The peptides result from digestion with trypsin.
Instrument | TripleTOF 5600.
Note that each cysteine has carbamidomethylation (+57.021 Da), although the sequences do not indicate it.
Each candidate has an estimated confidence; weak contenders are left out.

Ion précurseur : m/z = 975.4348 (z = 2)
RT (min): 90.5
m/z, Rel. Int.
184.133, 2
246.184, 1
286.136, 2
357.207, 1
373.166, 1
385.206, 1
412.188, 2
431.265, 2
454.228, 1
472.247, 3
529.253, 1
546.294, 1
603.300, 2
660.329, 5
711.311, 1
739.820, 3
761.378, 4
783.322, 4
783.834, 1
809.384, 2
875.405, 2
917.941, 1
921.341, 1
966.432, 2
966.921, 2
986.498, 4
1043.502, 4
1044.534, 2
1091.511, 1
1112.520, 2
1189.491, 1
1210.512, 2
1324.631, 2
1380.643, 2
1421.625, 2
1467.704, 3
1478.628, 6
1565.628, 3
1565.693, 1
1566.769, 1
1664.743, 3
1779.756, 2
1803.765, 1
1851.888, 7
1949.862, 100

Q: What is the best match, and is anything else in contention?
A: AVDVSGPNS[+79.9663]GPQTGGDNAVK (prob. 99%)

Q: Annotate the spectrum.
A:
- 246.184: y2
- 286.136: b3
- 385.206: b4
- 431.265: y4
- 454.228: b5-H2O
- 472.247: b5
- 529.253: b6
- 546.294: y5
- 603.300: y6
- 660.329: y7
- 711.311: y14 2+
- 739.820: y15 2+
- 761.378: y8
- 783.322: y16 2+
- 809.384: b9-H3PO4
- 966.432: prec-H2O 2+
- 966.921: prec-NH3 2+
- 986.498: y10
- 1043.502: y11
- 1091.511: b12-H3PO4
- 1112.520: y12-H3PO4
- 1189.491: b12
- 1210.512: y12
- 1380.643: y15-H3PO4
- 1421.625: y14
- 1467.704: y16-H3PO4
- 1478.628: y15
- 1566.769: y17-H3PO4
- 1664.743: y17
- 1779.756: y18
- 1803.765: b19
- 1949.862: prec

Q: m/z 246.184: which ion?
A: Peak at m/z 246.184, assigned y2: the last 2 residues (VK), charge 1+.

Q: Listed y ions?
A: y2, y4, y5, y6, y7, y8, y10, y11, y12, y14, y15, y16, y17 and y18.

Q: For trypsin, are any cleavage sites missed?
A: None were missed.

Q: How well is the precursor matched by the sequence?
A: From the calculated m/z, 975.4337, an error of +1.2 ppm follows.